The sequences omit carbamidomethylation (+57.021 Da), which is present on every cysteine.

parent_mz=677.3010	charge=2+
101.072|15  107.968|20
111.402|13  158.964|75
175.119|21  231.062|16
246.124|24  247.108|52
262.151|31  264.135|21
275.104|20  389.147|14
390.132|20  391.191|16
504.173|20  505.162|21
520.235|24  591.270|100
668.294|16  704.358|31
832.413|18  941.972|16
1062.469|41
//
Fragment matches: 101.072 = a1, 175.119 = y1, 231.062 = internal DD, 262.151 = y2, 264.135 = a2, 275.104 = b2-NH3, 389.147 = b3-H2O, 390.132 = b3-NH3, 391.191 = y3, 504.173 = b4-H2O, 505.162 = b4-NH3, 520.235 = y4, 591.270 = y5, 668.294 = precursor-H2O++, 704.358 = y6, 832.413 = y7, 1062.469 = y9
Hits: {"QYDDQLAEESR": "near certain"}
Modified residues: none | Chemical formula: C55H84N16O24 | Intensity explained: 69% | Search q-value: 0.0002 | Protein: Septin-type G domain-containing protein (BJF96_g4810, A0A2J8DL80) | Residues: 108-118 | Species: Verticillium dahliae | Neutral mass: 1352.587 Da

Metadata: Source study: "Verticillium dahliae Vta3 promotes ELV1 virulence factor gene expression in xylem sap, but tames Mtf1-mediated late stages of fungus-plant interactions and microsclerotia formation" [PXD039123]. The sample originates from Verticillium dahliae JR2. Sample details: strain: JR2; material: mycelium; medium: potato dextrose medium; time: 5 days growth; extract: GFP-Trap pull-down eluate. Digestion enzyme: trypsin. MS instrument: Q Exactive HF. The peak lists were processed by MaxQuant, which moves fragments of known charge to their 1+ m/z.